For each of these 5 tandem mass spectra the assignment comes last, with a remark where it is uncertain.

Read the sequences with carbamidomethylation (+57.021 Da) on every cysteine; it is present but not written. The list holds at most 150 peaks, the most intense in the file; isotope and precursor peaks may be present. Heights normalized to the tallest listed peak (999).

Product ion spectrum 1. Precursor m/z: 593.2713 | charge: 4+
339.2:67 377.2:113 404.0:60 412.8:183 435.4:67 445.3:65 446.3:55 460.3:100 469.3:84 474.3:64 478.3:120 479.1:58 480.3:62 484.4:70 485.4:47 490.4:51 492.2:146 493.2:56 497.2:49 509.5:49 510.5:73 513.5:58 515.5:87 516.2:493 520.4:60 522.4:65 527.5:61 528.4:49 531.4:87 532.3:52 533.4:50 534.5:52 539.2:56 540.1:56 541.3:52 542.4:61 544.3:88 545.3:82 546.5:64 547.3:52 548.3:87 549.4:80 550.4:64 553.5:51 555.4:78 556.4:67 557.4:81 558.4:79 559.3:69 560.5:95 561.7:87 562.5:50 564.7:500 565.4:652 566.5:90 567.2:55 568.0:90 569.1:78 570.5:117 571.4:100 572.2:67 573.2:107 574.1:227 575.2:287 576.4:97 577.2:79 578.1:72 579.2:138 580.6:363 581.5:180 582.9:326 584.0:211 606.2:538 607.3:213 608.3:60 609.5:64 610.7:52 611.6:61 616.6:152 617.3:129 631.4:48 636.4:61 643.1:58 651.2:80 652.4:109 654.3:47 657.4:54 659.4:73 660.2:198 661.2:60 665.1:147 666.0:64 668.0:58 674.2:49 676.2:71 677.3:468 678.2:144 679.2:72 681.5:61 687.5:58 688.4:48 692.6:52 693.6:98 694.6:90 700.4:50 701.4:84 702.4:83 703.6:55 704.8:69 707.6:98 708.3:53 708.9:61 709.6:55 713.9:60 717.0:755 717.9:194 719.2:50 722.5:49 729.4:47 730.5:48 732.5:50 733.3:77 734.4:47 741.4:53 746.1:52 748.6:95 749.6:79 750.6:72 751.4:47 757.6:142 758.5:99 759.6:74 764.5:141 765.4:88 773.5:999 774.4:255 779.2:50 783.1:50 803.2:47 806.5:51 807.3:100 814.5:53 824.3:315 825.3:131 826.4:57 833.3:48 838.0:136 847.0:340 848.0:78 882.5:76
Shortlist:
1) HYDEMKDVTIAELFANDSDR selected as M+1 (98%)
Matched intensity: 32%
Ion assignments: y3+ at 377.2, y4+ at 492.2, y5+ at 606.2, y6+ at 677.3, y7+ at 824.3, b12++ at 717.0, b13++ at 773.5, b13+++ at 516.2, b14++ at 847.0, b9++ or y10-H2O++ at 560.5, y15+++ or b14+++ at 565.4, y4+ M+1 at 493.2, y5+ M+1 at 607.3, y6+ M+1 at 678.2, y7+ M+1 at 825.3

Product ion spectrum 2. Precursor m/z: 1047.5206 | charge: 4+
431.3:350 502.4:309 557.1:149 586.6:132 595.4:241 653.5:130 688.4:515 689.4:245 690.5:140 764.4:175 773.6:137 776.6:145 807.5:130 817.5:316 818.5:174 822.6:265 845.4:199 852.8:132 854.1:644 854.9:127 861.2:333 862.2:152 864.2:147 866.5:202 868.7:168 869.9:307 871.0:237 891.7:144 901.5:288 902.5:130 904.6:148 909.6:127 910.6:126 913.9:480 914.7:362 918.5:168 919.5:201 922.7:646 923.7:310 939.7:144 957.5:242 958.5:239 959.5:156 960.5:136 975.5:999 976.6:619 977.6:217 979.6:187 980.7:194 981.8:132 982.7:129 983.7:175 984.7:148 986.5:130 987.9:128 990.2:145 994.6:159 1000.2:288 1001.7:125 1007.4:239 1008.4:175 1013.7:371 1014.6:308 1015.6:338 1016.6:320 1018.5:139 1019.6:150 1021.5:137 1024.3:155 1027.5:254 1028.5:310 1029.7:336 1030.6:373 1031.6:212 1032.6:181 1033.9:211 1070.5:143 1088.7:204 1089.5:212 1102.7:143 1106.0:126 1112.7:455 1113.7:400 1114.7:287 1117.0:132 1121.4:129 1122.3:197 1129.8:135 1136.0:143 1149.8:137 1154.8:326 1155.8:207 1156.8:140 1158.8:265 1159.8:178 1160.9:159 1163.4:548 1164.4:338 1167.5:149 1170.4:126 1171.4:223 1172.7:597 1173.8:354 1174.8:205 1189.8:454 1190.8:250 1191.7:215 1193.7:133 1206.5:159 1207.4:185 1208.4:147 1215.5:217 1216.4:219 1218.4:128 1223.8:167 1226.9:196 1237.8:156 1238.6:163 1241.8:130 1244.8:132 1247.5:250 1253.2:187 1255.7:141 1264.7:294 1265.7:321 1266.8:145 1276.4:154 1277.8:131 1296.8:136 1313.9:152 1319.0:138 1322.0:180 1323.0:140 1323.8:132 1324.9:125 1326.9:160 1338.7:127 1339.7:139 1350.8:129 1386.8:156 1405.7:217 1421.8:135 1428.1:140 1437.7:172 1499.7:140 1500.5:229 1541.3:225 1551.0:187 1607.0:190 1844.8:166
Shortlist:
1) YADADLNDVTLHSEVSLPFDLLVNQNLTLGTEWAQQR selected as M+1 (45%)
2) YADADLNDVTLHSEVSLPFDLLVNQ[Deamidated]NLTLGTEWAQQR (10%)
3) YADADLNDVTLHSEVSLPFDLLVNQN[Deamidated]LTLGTEWAQQR (10%)
4) YADADLNDVTLHSEVSLPFDLLVN[Deamidated]QNLTLGTEWAQQR (10%)
Ion assignments, taking the likeliest candidate: y3+ at 431.3, y4+ at 502.4, y5+ at 688.4, y6+ at 817.5, y7+ at 918.5, y8+ at 975.5, y9+ at 1088.7, y10+ at 1189.8, b15++ at 822.6, b17++ at 922.7, b21++ at 1158.8, b23++ at 1264.7, y7-NH3+ at 901.5, y8-H2O+ at 957.5, y23++ or b24++ at 1322.0, y5+ M+1 at 689.4, y6+ M+1 at 818.5, y7-NH3+ M+1 at 902.5, y8+ M+1 at 976.6, y10+ M+1 at 1190.8

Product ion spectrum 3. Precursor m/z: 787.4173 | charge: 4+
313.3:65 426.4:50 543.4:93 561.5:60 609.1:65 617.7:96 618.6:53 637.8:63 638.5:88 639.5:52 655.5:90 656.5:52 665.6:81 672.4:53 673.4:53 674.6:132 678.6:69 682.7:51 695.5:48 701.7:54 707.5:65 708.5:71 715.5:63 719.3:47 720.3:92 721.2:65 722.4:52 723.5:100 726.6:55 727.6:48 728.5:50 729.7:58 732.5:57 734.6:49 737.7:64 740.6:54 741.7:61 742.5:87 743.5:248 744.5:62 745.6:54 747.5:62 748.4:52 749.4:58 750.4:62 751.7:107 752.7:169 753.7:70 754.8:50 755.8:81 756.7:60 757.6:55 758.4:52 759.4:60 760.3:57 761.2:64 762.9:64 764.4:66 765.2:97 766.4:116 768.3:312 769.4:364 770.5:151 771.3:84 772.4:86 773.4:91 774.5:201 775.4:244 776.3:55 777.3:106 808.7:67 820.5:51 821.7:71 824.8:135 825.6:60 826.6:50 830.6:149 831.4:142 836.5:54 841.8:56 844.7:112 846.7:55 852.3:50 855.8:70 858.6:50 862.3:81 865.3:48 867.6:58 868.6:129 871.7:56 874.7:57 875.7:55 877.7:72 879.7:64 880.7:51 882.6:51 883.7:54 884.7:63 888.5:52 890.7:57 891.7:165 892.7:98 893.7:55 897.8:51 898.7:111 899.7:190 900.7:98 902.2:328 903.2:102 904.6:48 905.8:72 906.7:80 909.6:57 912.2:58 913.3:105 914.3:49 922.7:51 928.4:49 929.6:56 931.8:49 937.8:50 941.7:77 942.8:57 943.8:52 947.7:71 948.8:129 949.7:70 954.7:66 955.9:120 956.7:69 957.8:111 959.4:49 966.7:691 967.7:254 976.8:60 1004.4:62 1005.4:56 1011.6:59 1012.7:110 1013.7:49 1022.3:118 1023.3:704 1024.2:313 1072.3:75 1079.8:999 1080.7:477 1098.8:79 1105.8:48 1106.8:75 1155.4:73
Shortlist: no reliable match

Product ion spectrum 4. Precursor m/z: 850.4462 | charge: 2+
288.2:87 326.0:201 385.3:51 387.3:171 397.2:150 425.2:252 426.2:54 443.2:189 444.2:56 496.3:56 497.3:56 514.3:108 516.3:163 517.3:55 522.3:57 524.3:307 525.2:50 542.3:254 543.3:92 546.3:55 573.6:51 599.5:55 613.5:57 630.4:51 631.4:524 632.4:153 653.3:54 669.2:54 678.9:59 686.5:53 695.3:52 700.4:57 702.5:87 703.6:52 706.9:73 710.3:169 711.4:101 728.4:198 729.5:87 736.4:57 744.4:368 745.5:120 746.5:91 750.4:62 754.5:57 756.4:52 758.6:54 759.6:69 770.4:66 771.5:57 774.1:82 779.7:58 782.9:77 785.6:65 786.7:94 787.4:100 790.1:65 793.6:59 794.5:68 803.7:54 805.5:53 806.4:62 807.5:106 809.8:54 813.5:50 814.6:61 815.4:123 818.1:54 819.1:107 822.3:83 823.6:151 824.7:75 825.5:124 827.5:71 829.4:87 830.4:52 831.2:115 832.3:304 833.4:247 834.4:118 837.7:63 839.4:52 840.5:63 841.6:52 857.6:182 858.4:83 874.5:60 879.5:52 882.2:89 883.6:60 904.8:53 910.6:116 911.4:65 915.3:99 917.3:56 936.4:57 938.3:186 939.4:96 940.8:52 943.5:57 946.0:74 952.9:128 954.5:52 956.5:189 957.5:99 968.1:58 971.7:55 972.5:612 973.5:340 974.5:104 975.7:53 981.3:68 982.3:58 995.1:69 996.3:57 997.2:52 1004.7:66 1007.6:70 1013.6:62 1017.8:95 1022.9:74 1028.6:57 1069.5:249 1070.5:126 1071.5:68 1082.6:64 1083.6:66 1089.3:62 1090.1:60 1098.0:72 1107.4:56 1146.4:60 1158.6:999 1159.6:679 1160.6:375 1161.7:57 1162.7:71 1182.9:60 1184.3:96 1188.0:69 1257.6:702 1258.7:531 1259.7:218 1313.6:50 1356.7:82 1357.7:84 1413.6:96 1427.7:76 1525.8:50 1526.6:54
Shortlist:
1) EE[Methyl]AVVWDILDEVIR (50%)
2) E[Methyl]EAVVWDILDEVIR (35%)
Ion assignments, taking the likeliest candidate: y2+ at 288.2, y3+ at 387.3, y4+ at 516.3, y5+ at 631.4, y6+ at 744.4, y7+ at 857.6, y8+ at 972.5, y9+ at 1158.6, y10+ at 1257.6, y11+ at 1356.7, y12+ at 1427.7, b4+ at 443.2, b5+ at 542.3, b6+ at 728.4, b8+ at 956.5, b9+ at 1069.5, b11+ at 1313.6, b13+ at 1525.8, y7-NH3+ at 840.5, b4-H2O+ at 425.2, b5-H2O+ at 524.3, b6-H2O+ at 710.3, a5+ at 514.3, a6+ at 700.4, a7+ at 815.4, b4-H2O+ M+1 at 426.2, b4+ M+1 at 444.2, y4+ M+1 at 517.3, b5-H2O+ M+1 at 525.2, b5+ M+1 at 543.3, y5+ M+1 at 632.4, b6-H2O+ M+1 at 711.4, b6+ M+1 at 729.5, y6+ M+1 at 745.5, y7+ M+1 at 858.4, b8+ M+1 at 957.5, y8+ M+1 at 973.5, b9+ M+1 at 1070.5, y9+ M+1 at 1159.6, y10+ M+1 at 1258.7, y11+ M+1 at 1357.7, b13+ M+1 at 1526.6

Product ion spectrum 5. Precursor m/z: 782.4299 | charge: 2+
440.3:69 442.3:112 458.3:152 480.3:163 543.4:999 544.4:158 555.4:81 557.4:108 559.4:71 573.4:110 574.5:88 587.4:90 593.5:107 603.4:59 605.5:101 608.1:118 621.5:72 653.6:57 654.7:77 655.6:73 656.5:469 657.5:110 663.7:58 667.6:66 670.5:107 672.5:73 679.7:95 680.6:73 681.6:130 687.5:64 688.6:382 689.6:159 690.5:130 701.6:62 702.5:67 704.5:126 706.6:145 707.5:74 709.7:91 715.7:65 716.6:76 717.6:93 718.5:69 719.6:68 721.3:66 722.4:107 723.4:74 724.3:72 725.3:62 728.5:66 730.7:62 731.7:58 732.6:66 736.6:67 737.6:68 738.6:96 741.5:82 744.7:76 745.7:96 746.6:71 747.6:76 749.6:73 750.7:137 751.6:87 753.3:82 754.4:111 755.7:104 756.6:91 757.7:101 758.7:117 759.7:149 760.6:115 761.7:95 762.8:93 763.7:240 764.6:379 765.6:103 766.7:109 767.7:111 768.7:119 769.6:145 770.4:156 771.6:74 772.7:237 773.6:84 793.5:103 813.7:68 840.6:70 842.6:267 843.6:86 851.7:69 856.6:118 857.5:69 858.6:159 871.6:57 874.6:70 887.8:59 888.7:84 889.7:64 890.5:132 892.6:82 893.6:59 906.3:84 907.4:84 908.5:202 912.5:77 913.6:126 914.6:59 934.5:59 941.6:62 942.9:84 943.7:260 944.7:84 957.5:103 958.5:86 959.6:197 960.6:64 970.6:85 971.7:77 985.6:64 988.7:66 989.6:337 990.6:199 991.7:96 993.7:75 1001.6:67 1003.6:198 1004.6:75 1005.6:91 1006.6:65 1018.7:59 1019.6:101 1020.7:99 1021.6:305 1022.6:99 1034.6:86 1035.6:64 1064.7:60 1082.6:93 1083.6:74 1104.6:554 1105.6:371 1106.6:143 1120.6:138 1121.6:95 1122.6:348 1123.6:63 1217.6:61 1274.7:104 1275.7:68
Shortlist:
1) LASGLYTW[Oxidation]LPTGLR (40%)
Ion assignments: y5+ at 543.4, y6+ at 656.5, y7+ at 858.6, y8+ at 959.6, y8++ at 480.3, y9+ at 1122.6, b5+ at 442.3, b6+ at 605.5, b8+ at 908.5, b9+ at 1021.6, y7-H2O+ at 840.6, y8-H2O+ at 941.6, b6-H2O+ at 587.4, b8-H2O+ at 890.5, b9-H2O+ at 1003.6, y5+ M+1 at 544.4, y6+ M+1 at 657.5, y8+ M+1 at 960.6, b9-H2O+ M+1 at 1004.6, b9+ M+1 at 1022.6, y9+ M+1 at 1123.6

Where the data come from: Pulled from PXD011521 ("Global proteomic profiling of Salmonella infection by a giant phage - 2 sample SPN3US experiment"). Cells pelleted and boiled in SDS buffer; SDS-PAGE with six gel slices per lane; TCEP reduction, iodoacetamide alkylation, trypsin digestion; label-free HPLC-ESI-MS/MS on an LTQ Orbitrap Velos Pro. Digestion: trypsin. Source instrument: LTQ Orbitrap Velos. Fragments were measured at unit resolution, so match them within 0.5 m/z.